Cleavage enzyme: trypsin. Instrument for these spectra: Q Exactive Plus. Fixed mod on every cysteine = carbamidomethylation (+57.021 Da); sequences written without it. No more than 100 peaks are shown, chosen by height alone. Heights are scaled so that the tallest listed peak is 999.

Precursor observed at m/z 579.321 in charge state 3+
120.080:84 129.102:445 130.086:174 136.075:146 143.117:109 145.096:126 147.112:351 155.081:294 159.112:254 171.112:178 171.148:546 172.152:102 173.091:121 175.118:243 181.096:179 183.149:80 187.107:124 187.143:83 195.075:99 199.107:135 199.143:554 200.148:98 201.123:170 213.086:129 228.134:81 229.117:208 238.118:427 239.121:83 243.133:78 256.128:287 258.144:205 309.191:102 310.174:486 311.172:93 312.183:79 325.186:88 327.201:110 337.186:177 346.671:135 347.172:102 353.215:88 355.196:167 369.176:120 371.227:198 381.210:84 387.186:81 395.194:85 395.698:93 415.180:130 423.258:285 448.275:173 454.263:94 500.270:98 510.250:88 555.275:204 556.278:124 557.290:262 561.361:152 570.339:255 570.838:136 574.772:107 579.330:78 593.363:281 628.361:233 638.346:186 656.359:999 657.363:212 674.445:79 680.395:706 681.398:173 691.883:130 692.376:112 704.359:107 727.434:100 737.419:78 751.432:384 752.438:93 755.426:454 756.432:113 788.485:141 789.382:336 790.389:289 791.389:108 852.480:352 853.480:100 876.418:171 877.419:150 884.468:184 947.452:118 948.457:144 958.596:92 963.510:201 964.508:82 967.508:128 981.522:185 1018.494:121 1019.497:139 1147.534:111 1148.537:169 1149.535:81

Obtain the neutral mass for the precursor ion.
1734.941 Da; that is (m/z − 1.00728) times 3.

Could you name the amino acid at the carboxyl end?
Lysine, symbol K.

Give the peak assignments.
y1 = 147.11 | y2 = 310.17 | y3 = 423.26 | y5 = 593.36 | y6 = 680.40 | y7 = 751.43 | y8 = 852.48 | y9 = 981.52 | b3 = 371.23 | b4 = 500.27 | b5 = 557.29 | b6 = 656.36 | b7 = 755.43 | b8 = 884.47 | y1-H2O = 129.10 | y1-NH3 = 130.09 | y9-H2O = 963.51 | b3-H2O = 353.22 | b6-H2O = 638.35 | b7-H2O = 737.42 | b9-H2O = 967.51 | a6 = 628.36 | a7 = 727.43 | SGL internal = 258.14 | EEGV internal = 415.18 | Y immonium = 136.08 | b6 iso1 = 657.36 | y6 iso1 = 681.40 | y7 iso1 = 752.44 | b7 iso1 = 756.43 | y8 iso1 = 853.48 | y9-H2O iso1 = 964.51

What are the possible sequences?
#1 KLEEGVVETASGLLYK [confident]
Probably co-isolated: VVLPGTVPTLSVEAASPHGWHR (4+), giving y1 = 175.12 | b2 = 199.14 | y4 = 555.28 | y6 = 789.38 | y7 = 876.42 | y8 = 947.45 | y9 = 1018.49 | y10 = 1147.53